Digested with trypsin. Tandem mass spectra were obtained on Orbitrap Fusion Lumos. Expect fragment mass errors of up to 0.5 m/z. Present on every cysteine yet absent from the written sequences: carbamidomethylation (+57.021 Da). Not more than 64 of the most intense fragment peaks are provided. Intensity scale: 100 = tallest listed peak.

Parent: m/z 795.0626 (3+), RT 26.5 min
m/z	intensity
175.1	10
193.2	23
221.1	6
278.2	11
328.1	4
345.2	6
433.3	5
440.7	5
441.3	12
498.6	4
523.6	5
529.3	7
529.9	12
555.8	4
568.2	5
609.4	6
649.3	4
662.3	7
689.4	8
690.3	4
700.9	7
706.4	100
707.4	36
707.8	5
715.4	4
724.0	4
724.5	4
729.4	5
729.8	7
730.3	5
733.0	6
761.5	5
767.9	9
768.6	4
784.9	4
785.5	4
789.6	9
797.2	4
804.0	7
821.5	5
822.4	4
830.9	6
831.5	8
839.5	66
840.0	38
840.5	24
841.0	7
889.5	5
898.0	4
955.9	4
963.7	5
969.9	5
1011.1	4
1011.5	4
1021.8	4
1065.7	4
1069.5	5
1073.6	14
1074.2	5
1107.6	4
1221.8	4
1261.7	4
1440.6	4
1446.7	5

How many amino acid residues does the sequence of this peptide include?
The peptide is 21 residues long.

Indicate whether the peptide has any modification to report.
No, nothing to report.

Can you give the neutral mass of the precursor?
It is 2382.166 Da, since (m/z − 1.00728) × 3 gives that value.

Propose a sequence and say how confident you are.
1) GYGYLEDRRPAANVDPYTVAR (confident, 99%)

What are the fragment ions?
y1 175.1 | y3 345.2 | y5 609.4 | y6 706.4 | y7 821.5 | y13 2+ 715.4 | b2 221.1 | b3 278.2 | b4 441.3 | b9 2+ 555.8 | b15 2+ 839.5 | b19 2+ 1069.5 | y6-NH3 689.4 | b13-NH3 1446.7 | b18-H2O 2+ 1011.1 | a2 193.2 | y6-NH3 iso1 690.3 | y6 iso1 707.4

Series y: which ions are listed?
y1, y3, y5, y6, y7 and y13.

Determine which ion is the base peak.
m/z 706.4 is labelled y6, which refers to the last 6 residues (PYTVAR), charge 1+.

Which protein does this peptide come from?
Glutamine synthetase, chloroplastic (GLN2, Q42689), residues 351 to 371 (other genes whose proteins hold it: 2).

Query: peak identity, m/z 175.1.
m/z 175.1 corresponds to y1, i.e. the last residue (R), charge 1+.